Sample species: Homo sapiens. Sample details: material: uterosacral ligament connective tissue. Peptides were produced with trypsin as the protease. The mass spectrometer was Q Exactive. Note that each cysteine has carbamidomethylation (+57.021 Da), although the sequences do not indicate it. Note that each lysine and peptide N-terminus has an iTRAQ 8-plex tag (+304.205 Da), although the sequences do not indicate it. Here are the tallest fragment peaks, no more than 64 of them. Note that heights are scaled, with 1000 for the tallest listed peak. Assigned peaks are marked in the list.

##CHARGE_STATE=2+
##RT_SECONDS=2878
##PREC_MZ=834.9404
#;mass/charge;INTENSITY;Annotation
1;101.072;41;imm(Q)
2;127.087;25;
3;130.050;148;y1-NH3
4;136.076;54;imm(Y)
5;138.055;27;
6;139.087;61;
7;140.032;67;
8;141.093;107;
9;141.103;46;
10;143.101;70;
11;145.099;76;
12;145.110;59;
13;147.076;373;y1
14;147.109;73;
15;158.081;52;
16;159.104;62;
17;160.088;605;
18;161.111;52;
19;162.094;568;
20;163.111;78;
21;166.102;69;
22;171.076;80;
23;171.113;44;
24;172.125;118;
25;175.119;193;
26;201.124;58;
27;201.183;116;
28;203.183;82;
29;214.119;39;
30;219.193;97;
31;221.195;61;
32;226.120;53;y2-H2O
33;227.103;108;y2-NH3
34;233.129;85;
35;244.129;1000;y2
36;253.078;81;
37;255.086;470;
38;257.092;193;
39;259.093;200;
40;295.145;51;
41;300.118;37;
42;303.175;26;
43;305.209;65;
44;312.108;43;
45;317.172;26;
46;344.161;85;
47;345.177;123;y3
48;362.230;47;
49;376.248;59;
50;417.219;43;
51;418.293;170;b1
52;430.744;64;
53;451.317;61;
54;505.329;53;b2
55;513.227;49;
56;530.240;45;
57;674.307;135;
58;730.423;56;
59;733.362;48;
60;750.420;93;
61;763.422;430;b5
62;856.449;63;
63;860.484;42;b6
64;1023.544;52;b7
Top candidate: LSGSNPYTTVTPQ [99%]
Modified residues: only the fixed ones | Error: -0.6 ppm | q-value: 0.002 | Species: Homo sapiens | Neutral mass: 1667.866 Da